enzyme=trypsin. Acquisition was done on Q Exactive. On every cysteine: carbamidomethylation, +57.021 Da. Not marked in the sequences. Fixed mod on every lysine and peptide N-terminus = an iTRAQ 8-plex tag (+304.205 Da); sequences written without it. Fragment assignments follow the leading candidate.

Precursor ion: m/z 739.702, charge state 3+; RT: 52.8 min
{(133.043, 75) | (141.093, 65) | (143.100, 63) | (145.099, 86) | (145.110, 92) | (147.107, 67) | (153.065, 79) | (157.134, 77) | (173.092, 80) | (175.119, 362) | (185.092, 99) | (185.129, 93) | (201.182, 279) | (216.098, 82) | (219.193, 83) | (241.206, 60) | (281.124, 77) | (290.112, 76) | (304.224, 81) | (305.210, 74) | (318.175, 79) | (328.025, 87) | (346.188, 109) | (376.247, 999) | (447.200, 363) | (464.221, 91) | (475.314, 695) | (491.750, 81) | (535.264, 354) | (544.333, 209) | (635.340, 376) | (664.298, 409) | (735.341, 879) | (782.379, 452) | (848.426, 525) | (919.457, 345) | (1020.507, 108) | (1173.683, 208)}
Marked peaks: {"imm C(cam)": 133.043, "AI-CO internal": 157.134, "TA internal": 173.092, "y1+": 175.119, "AI internal": 185.129, "NT internal": 216.098, "AW(+31.99) internal": 290.112, "tag ion": 305.210, "b1+": 376.247, "y3-NH3+": 447.200, "y3+": 464.221, "b2+": 475.314, "y4+": 535.264, "b3+": 635.340, "y5+": 664.298, "y6+": 735.341, "b4+": 782.379, "y7+": 848.426, "y8+": 919.457, "y9+": 1020.507}
Leading candidate: AVCM(+15.99)LSNTTAIAEAW(+31.99)AR, 0.85
PTMs: oxidation on M4 and dioxidation on W15 | Elemental formula: C86[13C]7H153N26[15N]O31S2 | Calculated monoisotopic mass: 2216.0872 Da | Neutral mass: 2216.084 Da | Stretches of unproven order: L5-T8, W15-A16